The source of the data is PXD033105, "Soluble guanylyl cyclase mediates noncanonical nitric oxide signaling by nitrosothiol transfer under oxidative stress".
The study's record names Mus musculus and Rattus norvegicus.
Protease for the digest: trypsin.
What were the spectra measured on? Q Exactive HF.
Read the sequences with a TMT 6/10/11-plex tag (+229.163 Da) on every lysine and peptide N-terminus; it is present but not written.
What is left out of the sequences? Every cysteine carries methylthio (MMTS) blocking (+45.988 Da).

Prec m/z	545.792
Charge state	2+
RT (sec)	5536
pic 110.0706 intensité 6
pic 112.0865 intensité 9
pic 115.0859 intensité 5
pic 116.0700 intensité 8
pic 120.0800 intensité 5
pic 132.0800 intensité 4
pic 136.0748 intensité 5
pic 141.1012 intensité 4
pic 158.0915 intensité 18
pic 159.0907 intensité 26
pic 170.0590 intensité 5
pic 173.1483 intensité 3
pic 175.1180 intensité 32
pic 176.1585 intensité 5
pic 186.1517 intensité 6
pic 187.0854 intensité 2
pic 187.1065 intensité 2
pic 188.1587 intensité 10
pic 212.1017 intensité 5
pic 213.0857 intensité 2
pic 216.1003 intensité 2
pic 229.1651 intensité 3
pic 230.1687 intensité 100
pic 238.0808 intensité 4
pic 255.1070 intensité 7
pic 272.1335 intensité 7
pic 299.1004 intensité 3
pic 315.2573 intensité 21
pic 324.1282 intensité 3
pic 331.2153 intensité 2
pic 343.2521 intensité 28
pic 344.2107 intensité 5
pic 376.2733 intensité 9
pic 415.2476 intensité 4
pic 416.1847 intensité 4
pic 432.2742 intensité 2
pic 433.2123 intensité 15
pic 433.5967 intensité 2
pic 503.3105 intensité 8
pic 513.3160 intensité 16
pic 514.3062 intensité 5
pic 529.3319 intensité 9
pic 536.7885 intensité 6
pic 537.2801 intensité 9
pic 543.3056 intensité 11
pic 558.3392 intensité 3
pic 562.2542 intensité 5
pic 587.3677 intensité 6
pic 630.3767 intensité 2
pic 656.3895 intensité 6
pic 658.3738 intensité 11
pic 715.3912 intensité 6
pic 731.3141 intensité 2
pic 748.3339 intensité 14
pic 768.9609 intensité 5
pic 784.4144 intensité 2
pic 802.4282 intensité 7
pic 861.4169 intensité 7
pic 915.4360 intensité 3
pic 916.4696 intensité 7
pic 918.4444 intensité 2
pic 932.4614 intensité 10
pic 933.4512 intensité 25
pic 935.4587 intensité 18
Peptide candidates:
* IWEGSNR: 99%
Modified residues: only the fixed ones | Theoretical neutral mass: 1089.5770 Da | Explained intensity: 58% | Bond coverage: 6 of 6 | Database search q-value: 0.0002 | Source protein: Protein kinase C delta type (Prkcd, P09215) | Protein positions: 335-341 | Neutral mass: 1089.569 Da
Ion assignments: 230.17 cleaved tag | 175.12 y1 | 343.25 b1 | 159.09 immonium W | 315.26 a1 | 158.09 y1-NH3 | 433.21 y4 | 748.33 y6 | 658.37 b3 | 529.33 b2 | 112.09 immonium R-NH3 | 537.28 p-NH3^2 | 916.47 b6 | 272.13 y2-NH3 | 802.43 b5 | 536.79 p-H2O^2 | 715.39 b4 | 562.25 y5 | 416.18 y4-NH3 | 731.31 y6-NH3 | 630.38 a3 | 784.41 b5-H2O